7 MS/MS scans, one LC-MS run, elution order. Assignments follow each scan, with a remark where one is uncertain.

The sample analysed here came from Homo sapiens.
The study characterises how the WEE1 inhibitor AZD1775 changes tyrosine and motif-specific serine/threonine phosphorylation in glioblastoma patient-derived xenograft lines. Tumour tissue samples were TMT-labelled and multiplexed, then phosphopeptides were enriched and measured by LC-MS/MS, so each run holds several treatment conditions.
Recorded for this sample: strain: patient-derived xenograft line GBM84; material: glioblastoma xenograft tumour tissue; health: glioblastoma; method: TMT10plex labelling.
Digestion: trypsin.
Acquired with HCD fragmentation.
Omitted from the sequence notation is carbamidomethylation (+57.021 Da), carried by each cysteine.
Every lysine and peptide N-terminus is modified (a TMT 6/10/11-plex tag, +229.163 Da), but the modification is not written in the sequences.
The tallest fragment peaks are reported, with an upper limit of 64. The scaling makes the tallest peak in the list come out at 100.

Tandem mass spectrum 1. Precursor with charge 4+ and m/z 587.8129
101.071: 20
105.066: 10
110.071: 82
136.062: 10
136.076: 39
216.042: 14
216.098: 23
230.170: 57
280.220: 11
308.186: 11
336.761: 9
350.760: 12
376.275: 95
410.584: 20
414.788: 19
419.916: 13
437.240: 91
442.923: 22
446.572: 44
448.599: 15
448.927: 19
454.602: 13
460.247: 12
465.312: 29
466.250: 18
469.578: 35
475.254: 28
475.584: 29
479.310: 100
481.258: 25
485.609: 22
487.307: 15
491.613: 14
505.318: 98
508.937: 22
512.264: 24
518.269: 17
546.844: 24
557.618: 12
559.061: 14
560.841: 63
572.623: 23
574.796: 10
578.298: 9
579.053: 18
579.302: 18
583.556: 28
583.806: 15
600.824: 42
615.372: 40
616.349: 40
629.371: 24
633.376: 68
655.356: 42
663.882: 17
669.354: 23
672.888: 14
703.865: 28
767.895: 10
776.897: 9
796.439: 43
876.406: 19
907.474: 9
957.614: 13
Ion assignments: 376.275 is y(1), 505.318 is y(2), 633.376 is y(3), 796.439 is y(4), 574.796 is y(7)++, 350.760 is b(2)++, 414.788 is b(3)++, 957.614 is b(4), 479.310 is b(4)++, 600.824 is b(5)++, 669.354 is b(6)++, 446.572 is b(6)+++, 475.584 is b(7)+++, 776.897 is b(8)++, 518.269 is b(8)+++, 572.623 is b(9)+++, 487.307 is y(2)-H2O, 616.349 is y(3)-NH3, 308.186 is y(3)-H2O++, 907.474 is y(5)-NH3, 703.865 is b(7)-H2O++, 767.895 is b(8)-H2O++, 583.556 is precursor-NH3++++, 216.098 is internal-SQ, 101.071 is Q immonium, 110.071 is H immonium, 136.076 is Y immonium, 216.042 is Y(ph) immonium, 230.170 is tag ion, 583.806 is precursor-NH3++++ isotope
ID: KLQEY[+79.9663]HSQYQEK
Estimated probability: 0.65
Competing matches: KLQEYHS[+79.9663]QYQEK (0.30)
Protein match: Phosphatidylinositol 3-kinase regulatory subunit gamma (PIK3R3, Q92569); Protein's organism: Homo sapiens

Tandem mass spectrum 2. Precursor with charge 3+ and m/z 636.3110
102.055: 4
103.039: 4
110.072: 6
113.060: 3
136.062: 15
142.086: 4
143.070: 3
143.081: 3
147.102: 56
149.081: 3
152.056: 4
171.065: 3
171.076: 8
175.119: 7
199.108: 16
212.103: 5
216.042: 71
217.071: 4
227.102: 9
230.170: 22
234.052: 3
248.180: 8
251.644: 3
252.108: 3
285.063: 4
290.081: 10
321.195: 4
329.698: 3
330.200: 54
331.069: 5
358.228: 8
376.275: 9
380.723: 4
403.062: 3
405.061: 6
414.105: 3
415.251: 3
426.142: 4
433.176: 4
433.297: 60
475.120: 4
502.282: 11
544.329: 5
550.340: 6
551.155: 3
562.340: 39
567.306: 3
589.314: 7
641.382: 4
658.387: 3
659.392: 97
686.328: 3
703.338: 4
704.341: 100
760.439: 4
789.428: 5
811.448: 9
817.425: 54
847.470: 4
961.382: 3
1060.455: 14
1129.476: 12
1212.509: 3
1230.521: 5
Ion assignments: 376.275 is y(1), 433.297 is y(2), 562.340 is y(3), 659.392 is y(4), 330.200 is y(4)++, 760.439 is y(5), 380.723 is y(5)++, 847.470 is y(6), 358.228 is b(1), 415.251 is b(2), 502.282 is b(3), 589.314 is b(4), 704.341 is b(5), 817.425 is b(6), 1060.455 is b(7), 544.329 is y(3)-H2O, 641.382 is y(4)-H2O, 321.195 is y(4)-H2O++, 686.328 is b(5)-H2O, 1129.476 is b(8)-H2O, 1230.521 is b(9)-H2O, 789.428 is a(6), 199.108 is internal-TP, 227.102 is internal-PE, 331.069 is internal-Y[+79.9663]S, 102.055 is E immonium, 216.042 is Y(ph) immonium, 230.170 is tag ion
ID: QGSSDIY[+79.9663]STPEGK
Estimated probability: 0.99
Protein match: SHC-transforming protein 3 (SHC3, Q92529); Protein's organism: Homo sapiens; Order not fixed by the main ion series: none

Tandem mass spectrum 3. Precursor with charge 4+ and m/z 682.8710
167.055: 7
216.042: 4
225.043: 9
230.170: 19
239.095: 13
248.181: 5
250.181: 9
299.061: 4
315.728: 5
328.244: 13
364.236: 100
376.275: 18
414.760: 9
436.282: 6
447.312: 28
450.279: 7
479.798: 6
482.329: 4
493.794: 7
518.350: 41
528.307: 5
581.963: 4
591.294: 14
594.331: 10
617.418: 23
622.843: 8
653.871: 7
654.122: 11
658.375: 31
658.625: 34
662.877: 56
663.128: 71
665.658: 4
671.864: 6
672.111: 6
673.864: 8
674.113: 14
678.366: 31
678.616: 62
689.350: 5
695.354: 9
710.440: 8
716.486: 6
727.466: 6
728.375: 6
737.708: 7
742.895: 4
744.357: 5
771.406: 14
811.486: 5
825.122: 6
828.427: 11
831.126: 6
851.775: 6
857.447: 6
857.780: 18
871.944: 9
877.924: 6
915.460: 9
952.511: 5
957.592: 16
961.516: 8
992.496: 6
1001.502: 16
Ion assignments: 376.275 is y(1), 447.312 is y(2), 518.350 is y(3), 617.418 is y(4), 716.486 is y(5), 957.592 is y(8), 742.895 is y(11)++, 771.406 is y(12)++, 828.427 is y(13)++, 871.944 is y(14)++, 915.460 is y(15)++, 1001.502 is y(17)++, 250.181 is b(2)++, 727.466 is b(4), 364.236 is b(4)++, 414.760 is b(5)++, 450.279 is b(6)++, 493.794 is b(7)++, 594.331 is b(9)++, 622.843 is b(10)++, 744.357 is b(11)++, 591.294 is b(13)+++, 737.708 is b(18)+++, 992.496 is y(17)-H2O++, 482.329 is b(2)-NH3, 710.440 is b(4)-NH3, 811.486 is b(5)-NH3, 528.307 is b(8)-H2O++, 877.924 is b(13)-NH3++, 658.375 is precursor-H3PO4++++, 678.366 is precursor-H2O++++, 678.616 is precursor-NH3++++, 216.042 is Y(ph) immonium, 230.170 is tag ion, 658.625 is precursor-H3PO4++++ isotope
ID: LRLDTASSNGY[+79.9663]QRPGSVVAAK
Estimated probability: 0.99
Protein match: Rho GTPase-activating protein 42 (ARHGAP42, A6NI28); Protein's organism: Homo sapiens; Order not fixed by the main ion series: L1-R2, L3-D4, Q12-R13, P14-S16

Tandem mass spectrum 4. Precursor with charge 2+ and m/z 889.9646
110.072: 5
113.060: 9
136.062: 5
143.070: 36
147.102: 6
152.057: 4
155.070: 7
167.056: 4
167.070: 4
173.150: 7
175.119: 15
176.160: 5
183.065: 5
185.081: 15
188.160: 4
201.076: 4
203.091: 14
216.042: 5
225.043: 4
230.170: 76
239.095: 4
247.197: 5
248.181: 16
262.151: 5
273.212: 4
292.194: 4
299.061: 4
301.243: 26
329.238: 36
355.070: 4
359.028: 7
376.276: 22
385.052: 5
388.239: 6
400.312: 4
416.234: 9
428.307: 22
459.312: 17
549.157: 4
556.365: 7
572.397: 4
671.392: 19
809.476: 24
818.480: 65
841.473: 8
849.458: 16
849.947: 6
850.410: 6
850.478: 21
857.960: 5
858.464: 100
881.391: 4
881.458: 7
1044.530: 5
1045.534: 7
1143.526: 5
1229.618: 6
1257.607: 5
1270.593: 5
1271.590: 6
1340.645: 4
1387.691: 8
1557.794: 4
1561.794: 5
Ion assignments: 376.276 is y(1), 329.238 is b(1), 428.307 is b(2), 556.365 is b(3), 671.392 is b(4), 1143.526 is b(7), 459.312 is y(2)-CH4SO, 572.397 is y(3)-CH4SO, 1044.530 is y(6)-CH4SO, 301.243 is a(1), 400.312 is a(2), 857.960 is precursor-CH4SO++, 216.042 is Y(ph) immonium, 230.170 is tag ion
ID: VVQDTY[+79.9663]QIM[+15.9949]K
Estimated probability: 0.65
Competing matches: VVQDT[+79.9663]YQIM[+15.9949]K (0.30)
Protein match: Hepatocyte growth factor-regulated tyrosine kinase substrate (HGS, O14964); Protein's organism: Homo sapiens

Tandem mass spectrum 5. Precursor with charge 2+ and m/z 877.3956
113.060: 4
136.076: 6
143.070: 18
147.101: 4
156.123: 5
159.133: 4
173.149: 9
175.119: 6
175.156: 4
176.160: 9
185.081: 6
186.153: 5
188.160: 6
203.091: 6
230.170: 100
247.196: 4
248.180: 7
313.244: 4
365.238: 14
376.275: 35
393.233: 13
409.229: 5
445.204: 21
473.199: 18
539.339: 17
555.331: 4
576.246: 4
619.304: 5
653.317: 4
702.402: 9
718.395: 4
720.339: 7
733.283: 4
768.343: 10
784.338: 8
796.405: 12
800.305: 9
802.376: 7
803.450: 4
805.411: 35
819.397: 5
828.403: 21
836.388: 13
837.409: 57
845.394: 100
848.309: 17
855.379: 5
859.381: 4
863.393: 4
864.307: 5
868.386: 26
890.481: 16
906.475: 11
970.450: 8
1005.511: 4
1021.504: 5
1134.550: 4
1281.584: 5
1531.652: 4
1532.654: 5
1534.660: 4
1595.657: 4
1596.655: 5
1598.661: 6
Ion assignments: 376.275 is y(1), 539.339 is y(2), 702.402 is y(3), 803.450 is y(4), 890.481 is y(5), 1005.511 is y(6), 1134.550 is y(7), 1281.584 is y(8), 473.199 is b(1), 864.307 is b(4), 800.305 is b(4)-CH4SO, 445.204 is a(1), 828.403 is precursor-H3PO4++, 845.394 is precursor-CH4SO++, 868.386 is precursor-H2O++, 136.076 is Y immonium, 230.170 is tag ion
ID: Y[+79.9663]M[+15.9949]EDSTYYK
Estimated probability: 0.99
Protein match: Focal adhesion kinase 1 (PTK2, Q05397); Protein's organism: Homo sapiens; Order not fixed by the main ion series: none

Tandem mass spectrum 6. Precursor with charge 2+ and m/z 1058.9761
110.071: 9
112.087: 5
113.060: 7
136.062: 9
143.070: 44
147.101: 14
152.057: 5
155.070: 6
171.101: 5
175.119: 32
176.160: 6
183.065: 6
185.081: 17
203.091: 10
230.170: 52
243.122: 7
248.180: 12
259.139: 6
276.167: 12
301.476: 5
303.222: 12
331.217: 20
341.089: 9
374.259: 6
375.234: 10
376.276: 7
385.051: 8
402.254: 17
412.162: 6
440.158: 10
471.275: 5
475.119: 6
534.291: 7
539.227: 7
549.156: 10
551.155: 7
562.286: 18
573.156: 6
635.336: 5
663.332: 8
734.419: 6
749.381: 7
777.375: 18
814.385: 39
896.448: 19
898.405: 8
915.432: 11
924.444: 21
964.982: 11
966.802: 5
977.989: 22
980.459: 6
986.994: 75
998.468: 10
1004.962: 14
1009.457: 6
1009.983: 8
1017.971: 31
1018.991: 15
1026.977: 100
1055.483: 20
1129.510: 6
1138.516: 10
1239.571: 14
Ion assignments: 175.119 is y(1), 276.167 is y(2), 375.234 is y(3), 814.385 is y(6), 915.432 is y(7), 331.217 is b(1), 402.254 is b(2), 562.286 is b(3), 663.332 is b(4), 777.375 is b(5), 924.444 is b(6), 1055.483 is b(7), 259.139 is y(2)-NH3, 898.405 is y(7)-NH3, 998.468 is y(8)-CH4SO, 1129.510 is y(9)-CH4SO, 1138.516 is b(8)-CH4SO, 1239.571 is b(9)-CH4SO, 303.222 is a(1), 374.259 is a(2), 534.291 is a(3), 635.336 is a(4), 749.381 is a(5), 896.448 is a(6), 1009.983 is precursor-H3PO4++, 1026.977 is precursor-CH4SO++, 440.158 is internal-PY[+79.9663]V, 539.227 is internal-PY[+79.9663]VV, 112.087 is R-NH3 immonium, 230.170 is tag ion
ID: TACTNFMM[+15.9949]TPY[+79.9663]VVTR
Estimated probability: 0.90
Competing matches: TACTNFM[+15.9949]MTPY[+79.9663]VVTR (0.05)
Protein match: Mitogen-activated protein kinase 9 (MAPK9, P45984); Protein's organism: Homo sapiens; Order not fixed by the main ion series: P10-V12

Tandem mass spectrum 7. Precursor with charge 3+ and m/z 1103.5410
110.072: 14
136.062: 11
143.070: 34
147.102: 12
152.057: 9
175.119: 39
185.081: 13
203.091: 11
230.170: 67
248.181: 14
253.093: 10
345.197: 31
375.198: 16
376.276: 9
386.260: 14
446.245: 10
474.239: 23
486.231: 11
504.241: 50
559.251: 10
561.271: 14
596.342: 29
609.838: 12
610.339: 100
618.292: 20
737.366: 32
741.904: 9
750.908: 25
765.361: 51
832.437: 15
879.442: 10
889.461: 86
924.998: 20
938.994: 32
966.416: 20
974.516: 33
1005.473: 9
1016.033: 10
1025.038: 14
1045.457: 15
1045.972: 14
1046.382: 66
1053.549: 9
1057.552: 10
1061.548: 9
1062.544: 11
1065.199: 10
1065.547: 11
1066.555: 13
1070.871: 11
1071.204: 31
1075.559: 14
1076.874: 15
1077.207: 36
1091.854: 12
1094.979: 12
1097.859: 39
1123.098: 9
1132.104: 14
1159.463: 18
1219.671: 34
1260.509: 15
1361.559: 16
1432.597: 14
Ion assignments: 175.119 is y(1), 375.198 is y(3), 504.241 is y(4), 1046.382 is y(8), 1159.463 is y(9), 1260.509 is y(10), 1361.559 is y(11), 1432.597 is y(12), 1045.457 is y(18)++, 345.197 is b(1), 474.239 is b(2), 561.271 is b(3), 618.292 is b(4), 765.361 is b(5), 1219.671 is b(7), 610.339 is b(7)++, 750.908 is b(10)++, 832.437 is b(11)++, 889.461 is b(12)++, 938.994 is b(13)++, 974.516 is b(14)++, 1025.038 is b(15)++, 1075.559 is b(16)++, 1132.104 is b(17)++, 486.231 is y(4)-H2O, 741.904 is b(10)-H2O++, 1016.033 is b(15)-H2O++, 1066.555 is b(16)-H2O++, 1123.098 is b(17)-H2O++, 446.245 is a(2), 737.366 is a(5), 1070.871 is precursor-H3PO4+++, 1097.859 is precursor-NH3+++, 559.251 is internal-PPSYN, 230.170 is tag ion, 1071.204 is precursor-H3PO4+++ isotope
ID: DESGFPKPPSYNVATTLPSY[+79.9663]DEAER
Estimated probability: 0.90
Protein match: NEDD4 family-interacting protein 1 (NDFIP1, Q9BT67); Protein's organism: Homo sapiens; Order not fixed by the main ion series: P6-K7, P8-S10, P18-D21, A23-E24